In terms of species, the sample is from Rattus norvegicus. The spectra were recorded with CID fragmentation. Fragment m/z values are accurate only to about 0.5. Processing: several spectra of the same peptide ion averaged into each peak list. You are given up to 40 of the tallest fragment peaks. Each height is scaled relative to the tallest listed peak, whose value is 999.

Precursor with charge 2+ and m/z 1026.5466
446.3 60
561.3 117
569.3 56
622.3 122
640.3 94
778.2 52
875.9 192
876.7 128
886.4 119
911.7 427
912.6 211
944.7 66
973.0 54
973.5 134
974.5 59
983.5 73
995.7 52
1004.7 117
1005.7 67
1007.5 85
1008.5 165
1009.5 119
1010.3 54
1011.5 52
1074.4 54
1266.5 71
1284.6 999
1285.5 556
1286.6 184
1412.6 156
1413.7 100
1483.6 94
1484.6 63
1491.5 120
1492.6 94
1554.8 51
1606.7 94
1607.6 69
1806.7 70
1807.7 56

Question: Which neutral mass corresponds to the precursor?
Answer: 2051.079 Da, obtained as 2 × (m/z − 1.00728).

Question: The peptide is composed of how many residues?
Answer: Peptide length = 20 residues.

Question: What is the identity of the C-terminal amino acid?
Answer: K, lysine.

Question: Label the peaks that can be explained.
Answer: 446.3 [y4] | 561.3 [y5] | 886.4 [y8] | 973.5 [y9] | 1074.4 [y10] | 1284.6 [y12] | 1412.6 [y13] | 1483.6 [y14] | 1554.8 [y15] | 778.2 [y15++] | 875.9 [y17++] | 911.7 [y18++] | 569.3 [b6] | 640.3 [b7] | 1491.5 [b15] | 1606.7 [b16] | 1806.7 [b18] | 1266.5 [y12-H2O] | 622.3 [b7-H2O] | 974.5 [y9 13C] | 1285.5 [y12 13C] | 1413.7 [y13 13C] | 1484.6 [y14 13C] | 1492.6 [b15 13C] | 1607.6 [b16 13C] | 1807.7 [b18 13C]

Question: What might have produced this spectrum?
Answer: TEAPVAAKPLTSPLDDAEVK
Assignment confidence: 0.99

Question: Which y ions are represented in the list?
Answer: y4, y5, y8, y9, y10, y12, y13, y14, y15, y17 and y18.

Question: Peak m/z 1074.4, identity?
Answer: Assignment for m/z 1074.4: y10, i.e. the last 10 residues (TSPLDDAEVK), charge 1+.

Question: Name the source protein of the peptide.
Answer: Vesicle-associated membrane protein-associated protein B (Vapb, Q9Z269), residues 148 to 167.

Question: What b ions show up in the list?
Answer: b6, b7, b15, b16 and b18.